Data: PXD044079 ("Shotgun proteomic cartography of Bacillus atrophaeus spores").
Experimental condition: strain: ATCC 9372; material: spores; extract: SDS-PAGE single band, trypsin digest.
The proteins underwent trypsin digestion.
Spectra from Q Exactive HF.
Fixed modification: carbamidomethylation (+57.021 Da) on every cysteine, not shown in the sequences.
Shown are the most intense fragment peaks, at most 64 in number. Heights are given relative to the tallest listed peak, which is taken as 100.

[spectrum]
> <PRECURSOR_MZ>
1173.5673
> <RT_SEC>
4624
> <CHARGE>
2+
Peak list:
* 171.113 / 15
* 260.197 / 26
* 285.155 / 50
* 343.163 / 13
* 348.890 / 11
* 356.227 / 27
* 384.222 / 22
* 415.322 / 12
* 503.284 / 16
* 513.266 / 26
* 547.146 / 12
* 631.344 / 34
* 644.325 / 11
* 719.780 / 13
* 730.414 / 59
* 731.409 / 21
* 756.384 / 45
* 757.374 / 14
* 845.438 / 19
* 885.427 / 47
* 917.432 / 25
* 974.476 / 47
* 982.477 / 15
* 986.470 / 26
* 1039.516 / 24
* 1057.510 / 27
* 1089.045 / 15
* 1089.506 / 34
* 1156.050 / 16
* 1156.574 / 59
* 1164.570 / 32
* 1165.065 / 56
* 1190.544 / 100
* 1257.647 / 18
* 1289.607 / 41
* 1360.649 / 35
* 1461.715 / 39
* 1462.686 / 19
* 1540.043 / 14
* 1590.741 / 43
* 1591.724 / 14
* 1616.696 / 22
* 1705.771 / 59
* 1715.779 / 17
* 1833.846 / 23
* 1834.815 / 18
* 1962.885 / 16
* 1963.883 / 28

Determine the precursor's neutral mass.
Taking the proton mass 1.00728 off the m/z and then multiplying by 2 gives 2345.120 Da.

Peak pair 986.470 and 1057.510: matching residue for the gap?
The spacing of 71.040 matches alanine (A), whose residue mass is 71.037.

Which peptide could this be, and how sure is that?
GLNVEKDETAVTDEDVQNELK
Confidence: 0.99

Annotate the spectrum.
[(260.197, "y2"), (503.284, "y4"), (631.344, "y5"), (730.414, "y6"), (845.438, "y7"), (974.476, "y8"), (1089.506, "y9"), (1190.544, "y10"), (1289.607, "y11"), (1360.649, "y12"), (1461.715, "y13"), (1590.741, "y14"), (1705.771, "y15"), (1833.846, "y16"), (917.432, "y16 2+"), (1962.885, "y17"), (171.113, "b2"), (285.155, "b3"), (384.222, "b4"), (513.266, "b5"), (756.384, "b7"), (885.427, "b8"), (986.470, "b9"), (1057.510, "b10"), (1156.574, "b11"), (1257.647, "b12"), (1616.696, "b15"), (1715.779, "b16"), (1039.516, "b10-H2O"), (356.227, "a4"), (1164.570, "parent-H2O 2+"), (1165.065, "parent-NH3 2+"), (1963.883, "y17 isotope")]

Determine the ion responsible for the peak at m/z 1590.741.
Ion y14 is the peak at m/z 1590.741: the last 14 residues (ETAVTDEDVQNELK), charge 1+.

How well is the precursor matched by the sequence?
The m/z should be 1173.5690 in theory, so the error is -1.4 ppm.

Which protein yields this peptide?
Trigger factor (tig, A0ABM5LZT8), residues 123 to 143.

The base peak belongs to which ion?
The peak at m/z 1190.544 belongs to y10, i.e. the last 10 residues (TDEDVQNELK), charge 1+.